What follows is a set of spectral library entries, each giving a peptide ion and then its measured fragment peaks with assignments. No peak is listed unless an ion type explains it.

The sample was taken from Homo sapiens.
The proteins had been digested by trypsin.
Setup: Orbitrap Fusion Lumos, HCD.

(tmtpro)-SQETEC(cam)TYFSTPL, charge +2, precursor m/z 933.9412
120.081	11	Imm-F
136.076	32	Imm-Y
229.155	100	y2
305.214	5	whole tag
330.202	7	y3
392.247	5	b1
520.305	8	b2
649.349	22	b3
732.386	5	b4-H2O
750.396	18	b4
879.439	25	b5
1011.476	5	a6
1039.469	14	b6
1040.473	14	b6 iso1
1122.508	19	b7-H2O
1123.509	19	b7-H2O iso1
1140.518	19	b7
1141.521	21	b7 iso1
1303.580	9	b8
Confidence: 99%

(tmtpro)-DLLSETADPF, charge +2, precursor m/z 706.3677
120.081	3	Imm-F
166.086	2	y1
173.092	2	int TA
185.092	10	int DP-CO
213.087	6	int DP
217.082	4	int SE
263.139	100	y2
288.119	5	int TAD
378.166	6	y3
420.242	16	b1
533.326	26	b2
618.416	3	a3
646.410	29	b3
715.431	9	b4-H2O
733.442	18	b4
834.490	3	a5
844.475	6	b5-H2O
862.484	17	b5
945.522	6	b6-H2O
963.533	12	b6
1016.563	6	b7-H2O
1034.571	5	b7
1131.589	4	b8-H2O
1149.596	41	b8
Confidence: 99%

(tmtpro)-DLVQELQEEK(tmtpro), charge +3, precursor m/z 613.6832
215.139	6	int EL-CO
225.123	4	int EL-H2O
228.134	3	int VQ
230.113	4	int QE-CO
240.097	8	int QE-H2O
241.081	19	int EE-H2O
242.149	8	int LQ
243.133	5	int EL
258.108	29	int QE
259.092	3	int EE
281.679	3	y2-H2O++
305.214	8	whole tag
353.181	3	int QEL-H2O
371.192	4	int QEL
410.230	12	y4-H2O++
419.237	2	y4++
420.241	16	b1
451.320	67	y1
505.330	3	a2
533.325	77	b2
562.351	11	y2-H2O
580.362	45	y2
604.398	5	a3
632.393	100	b3
691.394	11	y3-H2O
709.404	48	y3
732.457	3	a4
760.451	46	b4
819.451	9	y4-H2O
820.437	20	y4-NH3
837.463	23	y4
861.498	6	a5
872.471	5	b5-NH3
889.494	78	b5
950.545	5	y5
974.582	4	a6
1002.577	19	b6
1079.588	2	y6
Confidence: 99%

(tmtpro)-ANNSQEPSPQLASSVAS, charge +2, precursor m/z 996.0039
159.076	1	y2-H2O
159.113	1	int SV-CO
177.087	1	y2
185.092	2	int PS
187.108	1	int SV
198.123	2	int PQ-CO
226.118	19	int PQ
258.145	1	y3-H2O
295.140	1	int SPQ-H2O
313.151	1	int SPQ
339.203	13	int PQL
345.177	3	y4-H2O
376.252	6	b1
410.203	15	int PSPQ
410.240	7	int PQLA
490.295	3	b2
497.272	5	int PQLAS
523.287	8	int PSPQL
584.303	1	int PQLASS
594.324	10	int PSPQLA
604.338	6	b3
663.376	1	a4
691.370	9	b4
791.432	3	a5
801.418	3	b5-H2O
802.407	1	b5-NH3
819.428	22	b5
859.451	2	y9
920.475	9	a6
930.459	2	b6-H2O
931.444	8	b6-NH3
948.470	100	b6
1043.534	1	y11
1045.522	3	b7
1104.560	5	a8
1114.543	10	b8-H2O
1115.533	5	b8-NH3
1132.554	47	b8
1329.671	1	a10
1340.639	2	b10-NH3
1357.665	8	b10
1470.748	4	b11
1541.787	2	b12
Confidence: 99%

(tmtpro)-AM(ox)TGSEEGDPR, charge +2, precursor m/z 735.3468
175.119	7	y1
254.161	2	y2-H2O
255.145	5	y2-NH3
272.172	100	y2
348.257	1	a1
376.252	4	b1
459.289	1	b2-CH4SO
523.287	1	b2
703.347	15	prec-CH4SO++
833.432	1	b6-CH4SO
846.357	2	y8
962.474	2	b7-CH4SO
1026.472	1	b7
1134.521	32	b9-CH4SO
1198.519	16	b9
Confidence: 99%